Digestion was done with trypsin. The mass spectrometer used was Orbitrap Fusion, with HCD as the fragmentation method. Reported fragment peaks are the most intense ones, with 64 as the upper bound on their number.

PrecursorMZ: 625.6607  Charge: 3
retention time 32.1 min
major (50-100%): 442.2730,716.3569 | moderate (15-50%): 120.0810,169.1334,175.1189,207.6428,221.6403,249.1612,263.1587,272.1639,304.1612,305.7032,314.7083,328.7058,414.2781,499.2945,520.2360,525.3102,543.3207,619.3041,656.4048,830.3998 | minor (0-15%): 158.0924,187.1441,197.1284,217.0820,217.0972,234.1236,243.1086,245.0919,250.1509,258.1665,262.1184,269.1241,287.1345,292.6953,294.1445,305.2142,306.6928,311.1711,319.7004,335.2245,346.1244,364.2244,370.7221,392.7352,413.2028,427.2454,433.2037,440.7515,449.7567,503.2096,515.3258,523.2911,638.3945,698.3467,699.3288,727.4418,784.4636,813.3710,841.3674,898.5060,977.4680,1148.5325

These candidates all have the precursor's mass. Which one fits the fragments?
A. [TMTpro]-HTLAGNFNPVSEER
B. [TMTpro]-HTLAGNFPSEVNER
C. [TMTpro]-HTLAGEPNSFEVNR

Answer: A

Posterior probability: 0.99
Annotation: imm(F) 120.08; y1-NH3 158.09; PV-CO internal 169.13; y1 175.12; PV internal 197.13; SE internal 217.08; b1++ 221.64; NF-CO internal 234.12; AGN internal 243.11; NF internal 262.12; b2-H2O++ 263.16; b2++ 272.16; y2-NH3 287.13; y2 304.16; cleaved tag 305.21; NPV internal 311.17; b3-H2O++ 319.70; b3++ 328.71; SEE internal 346.12; b4++ 364.22; b5++ 392.74; PVSE internal 413.20; a1 414.28; y3 433.20; b6-H2O++ 440.75; b1 442.27; b6++ 449.76; y4-NH3 503.21; a2 515.33; y4 520.24; b7++ 523.29; b2-H2O 525.31; b2 543.32; y5 619.30; b3-H2O 638.39; b3 656.40; y6-H2O 698.35; y6-NH3 699.33; y6 716.36; b4 727.44; b5 784.46; y7-NH3 813.37; y7 830.40; b6 898.51; y8 977.47; y10 1148.53